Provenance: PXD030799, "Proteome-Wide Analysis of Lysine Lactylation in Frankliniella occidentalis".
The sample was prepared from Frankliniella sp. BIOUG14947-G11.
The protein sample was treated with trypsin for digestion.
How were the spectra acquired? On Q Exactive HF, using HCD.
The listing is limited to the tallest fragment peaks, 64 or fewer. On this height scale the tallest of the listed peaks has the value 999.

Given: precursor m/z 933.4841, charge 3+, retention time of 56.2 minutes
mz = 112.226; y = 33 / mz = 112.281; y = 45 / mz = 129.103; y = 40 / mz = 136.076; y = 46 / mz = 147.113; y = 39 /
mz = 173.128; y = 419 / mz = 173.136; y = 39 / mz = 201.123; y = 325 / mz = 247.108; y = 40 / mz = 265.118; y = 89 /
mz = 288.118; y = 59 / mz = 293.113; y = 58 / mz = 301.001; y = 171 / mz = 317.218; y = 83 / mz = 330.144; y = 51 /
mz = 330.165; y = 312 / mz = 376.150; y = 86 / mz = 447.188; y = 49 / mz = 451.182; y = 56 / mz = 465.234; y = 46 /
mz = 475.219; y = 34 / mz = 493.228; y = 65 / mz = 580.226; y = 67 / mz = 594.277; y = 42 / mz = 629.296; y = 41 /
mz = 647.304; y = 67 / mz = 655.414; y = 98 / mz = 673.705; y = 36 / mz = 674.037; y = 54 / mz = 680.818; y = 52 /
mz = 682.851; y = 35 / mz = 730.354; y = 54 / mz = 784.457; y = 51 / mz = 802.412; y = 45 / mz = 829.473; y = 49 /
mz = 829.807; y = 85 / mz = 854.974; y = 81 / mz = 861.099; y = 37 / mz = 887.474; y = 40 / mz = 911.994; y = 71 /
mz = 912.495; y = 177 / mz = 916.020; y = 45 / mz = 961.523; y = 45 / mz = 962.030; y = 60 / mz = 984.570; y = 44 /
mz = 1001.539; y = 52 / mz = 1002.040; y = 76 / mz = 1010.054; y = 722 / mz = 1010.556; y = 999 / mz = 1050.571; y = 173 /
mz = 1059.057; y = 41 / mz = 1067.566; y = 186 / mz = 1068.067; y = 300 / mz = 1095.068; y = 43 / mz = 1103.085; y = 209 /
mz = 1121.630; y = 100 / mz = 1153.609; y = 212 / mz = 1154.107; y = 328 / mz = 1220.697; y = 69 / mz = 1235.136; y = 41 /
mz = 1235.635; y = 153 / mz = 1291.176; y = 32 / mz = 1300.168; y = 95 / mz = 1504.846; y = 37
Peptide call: TVEYTADPVNGFNAVVHK[Lactyl]EPAAVAVK
Confidence: 90%
Next best: none found
Mods: lactylation on K18 | Precursor error: +0.6 ppm | Intensity explained: 76% | Backbone bonds with an ion: 17 of 25 | Neutral mass: 2797.430 Da | Residues the ladder does not order: T1-V2, G11-F12, N13-V15, P20-V23, A24-V25
Peak annotations: 1010.56 y19²⁺ M+1, 1010.05 y19²⁺, 173.13 a2, 1154.11 y22²⁺ M+1, 201.12 b2, 330.17 b3, 1068.07 y20²⁺ M+1, 1153.61 y22²⁺, 1103.09 y21²⁺, 1067.57 y20²⁺, 1121.63 y10, 655.41 y7, 265.12 int. YT, 317.22 y3, 854.97 y16²⁺, 1002.04 y19-NH3²⁺ M+1, 911.99 y17²⁺, 1220.70 y11, 647.30 b6-H2O, 493.23 b4, 962.03 y18²⁺ M+1, 288.12 int. TAD, 293.11 int. EY, 451.18 int. YTAD, 1001.54 y19-NH3²⁺, 784.46 y8, 136.08 Imm-Y, 465.23 a4, 961.52 y18²⁺, 984.57 y9, 594.28 b5, 1059.06 y20-NH3²⁺, 1235.14 y23²⁺, 247.11 int. YT-H2O, 129.10 y1-H2O, 147.11 y1, 1504.85 y14, 475.22 b4-H2O